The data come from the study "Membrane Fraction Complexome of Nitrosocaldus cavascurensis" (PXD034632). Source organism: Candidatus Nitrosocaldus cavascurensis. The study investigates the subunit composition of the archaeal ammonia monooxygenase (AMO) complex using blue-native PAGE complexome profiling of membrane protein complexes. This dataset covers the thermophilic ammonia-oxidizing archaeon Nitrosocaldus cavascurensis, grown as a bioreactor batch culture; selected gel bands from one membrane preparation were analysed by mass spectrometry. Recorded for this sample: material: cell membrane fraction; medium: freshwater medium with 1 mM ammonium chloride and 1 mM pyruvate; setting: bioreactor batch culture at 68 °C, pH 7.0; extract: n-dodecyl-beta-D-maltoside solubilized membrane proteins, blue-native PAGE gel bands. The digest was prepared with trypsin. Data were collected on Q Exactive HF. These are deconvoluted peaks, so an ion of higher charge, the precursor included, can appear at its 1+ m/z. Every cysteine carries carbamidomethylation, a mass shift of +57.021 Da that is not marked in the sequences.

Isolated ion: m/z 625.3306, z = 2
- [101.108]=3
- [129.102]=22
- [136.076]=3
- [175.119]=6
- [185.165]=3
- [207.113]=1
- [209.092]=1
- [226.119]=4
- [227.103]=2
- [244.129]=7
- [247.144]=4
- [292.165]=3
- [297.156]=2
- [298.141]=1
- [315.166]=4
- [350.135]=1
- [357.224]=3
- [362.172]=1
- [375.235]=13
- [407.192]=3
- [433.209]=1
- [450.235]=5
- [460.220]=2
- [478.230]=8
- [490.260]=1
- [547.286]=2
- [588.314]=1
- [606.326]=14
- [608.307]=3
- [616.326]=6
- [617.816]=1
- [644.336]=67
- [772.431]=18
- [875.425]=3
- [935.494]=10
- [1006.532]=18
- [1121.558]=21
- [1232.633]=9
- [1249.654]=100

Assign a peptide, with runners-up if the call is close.
KDAYKPGDSIR [0.99]

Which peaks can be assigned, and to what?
{"101.108": "a1", "136.076": "immonium Y", "175.119": "y1", "226.119": "b2-H2O", "227.103": "b2-NH3", "244.129": "b2", "292.165": "YK internal", "297.156": "b3-H2O", "298.141": "b3-NH3", "315.166": "b3", "350.135": "DAY internal", "357.224": "y3-H2O", "375.235": "y3", "450.235": "a4", "460.220": "b4-H2O", "478.230": "b4", "490.260": "y4", "547.286": "y5", "588.314": "b5-H2O", "606.326": "b5", "616.326": "prec-H2O++", "644.336": "y6", "772.431": "y7", "875.425": "b8", "935.494": "y8", "1006.532": "y9", "1121.558": "y10", "1249.654": "prec"}